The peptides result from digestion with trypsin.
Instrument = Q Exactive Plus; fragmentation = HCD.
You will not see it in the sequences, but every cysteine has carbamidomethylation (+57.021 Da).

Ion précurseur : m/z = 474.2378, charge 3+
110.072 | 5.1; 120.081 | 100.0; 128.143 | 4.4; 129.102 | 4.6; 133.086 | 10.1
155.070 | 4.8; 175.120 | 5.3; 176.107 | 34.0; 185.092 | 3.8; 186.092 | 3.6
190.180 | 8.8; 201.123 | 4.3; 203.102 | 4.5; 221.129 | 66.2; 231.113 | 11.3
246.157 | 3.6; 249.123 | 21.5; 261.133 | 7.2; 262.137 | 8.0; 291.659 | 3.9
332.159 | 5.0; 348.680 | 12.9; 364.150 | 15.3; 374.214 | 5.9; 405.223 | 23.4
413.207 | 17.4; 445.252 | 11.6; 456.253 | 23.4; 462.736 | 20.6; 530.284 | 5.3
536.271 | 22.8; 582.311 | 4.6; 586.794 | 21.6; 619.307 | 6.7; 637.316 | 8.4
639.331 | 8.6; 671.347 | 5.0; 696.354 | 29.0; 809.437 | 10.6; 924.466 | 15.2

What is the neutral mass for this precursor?
Applying (m/z − 1.00728) × 3 yields 1419.692 Da.

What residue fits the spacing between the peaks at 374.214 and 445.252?
The interval measures 71.038 and matches alanine (A), residue mass 71.037.

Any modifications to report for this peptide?
None.

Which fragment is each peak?
m/z 175.12: y1
m/z 246.16: y2
m/z 374.21: y3
m/z 445.25: y4
m/z 582.31: y5
m/z 291.66: y5^2+
m/z 639.33: y6
m/z 696.35: y7
m/z 348.68: y7^2+
m/z 809.44: y8
m/z 405.22: y8^2+
m/z 924.47: y9
m/z 462.74: y9^2+
m/z 536.27: y10^2+
m/z 586.79: y11^2+
m/z 637.32: y12^2+
m/z 249.12: b2
m/z 231.11: b2-18
m/z 332.16: b3-18
m/z 221.13: a2
m/z 185.09: internal-TT-18
m/z 203.10: internal-TT
m/z 364.15: internal-TFD
m/z 110.07: imm. H
m/z 120.08: imm. F

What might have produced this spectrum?
FTTFDLGGHAQAR
Match confidence: confident, 99%

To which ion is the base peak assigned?
You are looking at imm. F at m/z 120.081, which corresponds to the immonium ion of phenylalanine.

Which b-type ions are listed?
b2.

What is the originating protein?
small monomeric GTPase (WBGene00090839, A0A2A6BWZ1, Pristionchus pacificus), residues 67 to 79.

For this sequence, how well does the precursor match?
m/z calculated: 474.2371. Resulting error: +1.4 ppm.